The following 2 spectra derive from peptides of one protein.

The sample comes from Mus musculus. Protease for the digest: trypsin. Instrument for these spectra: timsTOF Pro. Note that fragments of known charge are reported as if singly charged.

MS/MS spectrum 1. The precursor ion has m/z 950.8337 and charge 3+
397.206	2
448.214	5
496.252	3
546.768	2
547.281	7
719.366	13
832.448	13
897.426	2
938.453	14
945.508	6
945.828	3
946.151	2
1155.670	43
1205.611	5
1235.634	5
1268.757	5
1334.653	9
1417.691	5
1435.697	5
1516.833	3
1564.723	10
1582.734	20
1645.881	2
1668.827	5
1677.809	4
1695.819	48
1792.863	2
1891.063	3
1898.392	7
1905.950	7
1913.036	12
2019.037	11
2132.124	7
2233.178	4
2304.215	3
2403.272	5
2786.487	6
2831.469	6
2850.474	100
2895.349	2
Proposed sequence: C[Carbamidomethyl]GPKPPPGFPGLETM[Oxidation]LPLLLTAVSEGR (prob. 99%)
Peak labels:
  397.206 internal-PGLE
  448.214 y4
  496.252 internal-PPPGF
  546.768 b11(2+)
  547.281 y5
  719.366 y7
  832.448 y8
  938.453 b9
  1155.670 y11
  1205.611 b12
  1268.757 y12
  1334.653 b13
  1417.691 b14-H2O
  1435.697 b14
  1516.833 y14
  1564.723 b15-H2O
  1582.734 b15
  1645.881 y15
  1677.809 b16-H2O
  1695.819 b16
  1792.863 b17
  1905.950 b18
  1913.036 y18
  2019.037 b19
  2132.124 b20
  2233.178 b21
  2304.215 b22
  2403.272 b23
  2850.474 prec

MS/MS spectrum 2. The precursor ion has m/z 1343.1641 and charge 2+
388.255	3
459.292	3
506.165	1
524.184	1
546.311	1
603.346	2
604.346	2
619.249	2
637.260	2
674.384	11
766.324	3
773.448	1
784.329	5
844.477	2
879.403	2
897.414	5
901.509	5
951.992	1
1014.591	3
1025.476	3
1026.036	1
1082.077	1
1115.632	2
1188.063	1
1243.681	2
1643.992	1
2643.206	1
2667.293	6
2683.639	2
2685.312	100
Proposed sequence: C[Carbamidomethyl]DFTLFLGASSENAGTLGAVAGSAAGLK (prob. 99%)
Peak labels:
  388.255 y4
  459.292 y5
  506.165 b4-H2O
  524.184 b4
  603.346 y7
  619.249 b5-H2O
  637.260 b5
  674.384 y8
  766.324 b6-H2O
  773.448 y9
  784.329 b6
  844.477 y10
  879.403 b7-H2O
  897.414 b7
  901.509 y11
  1014.591 y12
  1025.476 b9
  1115.632 y13
  1243.681 y15
  2685.312 prec

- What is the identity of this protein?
  Multifunctional protein CAD (Cad, B2RQC6).